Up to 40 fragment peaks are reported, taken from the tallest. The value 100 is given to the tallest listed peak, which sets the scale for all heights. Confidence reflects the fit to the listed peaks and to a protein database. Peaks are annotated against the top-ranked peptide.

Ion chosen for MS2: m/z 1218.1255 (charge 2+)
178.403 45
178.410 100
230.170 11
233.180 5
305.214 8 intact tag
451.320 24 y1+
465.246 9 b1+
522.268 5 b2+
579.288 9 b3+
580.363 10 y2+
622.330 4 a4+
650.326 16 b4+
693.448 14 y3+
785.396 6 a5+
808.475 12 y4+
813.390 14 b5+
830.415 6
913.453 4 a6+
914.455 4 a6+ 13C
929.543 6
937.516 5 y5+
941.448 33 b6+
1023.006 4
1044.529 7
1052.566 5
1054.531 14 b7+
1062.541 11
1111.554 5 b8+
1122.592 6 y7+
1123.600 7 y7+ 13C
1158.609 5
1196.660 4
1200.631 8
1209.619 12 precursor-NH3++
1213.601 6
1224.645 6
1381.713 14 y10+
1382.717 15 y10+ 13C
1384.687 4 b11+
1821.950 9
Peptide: [TMTpro]-C[Carbamidomethyl]GGAYQIGTTANEDLEK[TMTpro] (0.99)
Mass error: +2.8 ppm
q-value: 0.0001
From protein: NBAS subunit of NRZ tethering complex (NBAS, A2RRP1)
Residues: 1453-1469
Organism: Homo sapiens
Measured neutral mass: 2434.236 Da
Order not fixed by the main ion series: none

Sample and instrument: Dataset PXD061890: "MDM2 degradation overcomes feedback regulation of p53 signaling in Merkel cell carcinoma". The sample analysed here came from Homo sapiens. The enzyme used for digestion was trypsin. Spectra were recorded on Orbitrap Fusion Lumos using HCD fragmentation.